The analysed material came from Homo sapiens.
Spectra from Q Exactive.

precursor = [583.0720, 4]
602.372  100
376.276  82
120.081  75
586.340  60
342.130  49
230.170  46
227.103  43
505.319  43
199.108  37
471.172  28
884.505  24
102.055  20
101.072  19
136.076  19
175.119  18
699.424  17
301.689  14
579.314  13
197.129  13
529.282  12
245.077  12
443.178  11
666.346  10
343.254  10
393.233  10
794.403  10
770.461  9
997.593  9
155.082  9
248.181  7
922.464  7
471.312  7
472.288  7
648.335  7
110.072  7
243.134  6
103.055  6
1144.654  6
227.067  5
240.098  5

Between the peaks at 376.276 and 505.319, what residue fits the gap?
The residue matching the gap of 129.043 is glutamate (E), residue mass 129.043.

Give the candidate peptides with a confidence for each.
(+229.16)-LQDLAGGIFPEDEIPEK(+229.16) - 0.99

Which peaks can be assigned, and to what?
y1	376.276
y2	505.319
y3	602.372
y3^2+	301.689
b1	343.254
b2	471.312
b3	586.340
b4	699.424
b5	770.461
b7	884.505
b8	997.593
b9	1144.654
int(PE-28)	199.108
int(ED-18)	227.067
int(PE)	227.103
int(EI)	243.134
int(ED)	245.077
int(PED)	342.130
int(PEDE)	471.172
imm Q	101.072
imm E	102.055
imm F	120.081
cleaved tag	230.170

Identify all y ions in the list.
y1, y2 and y3.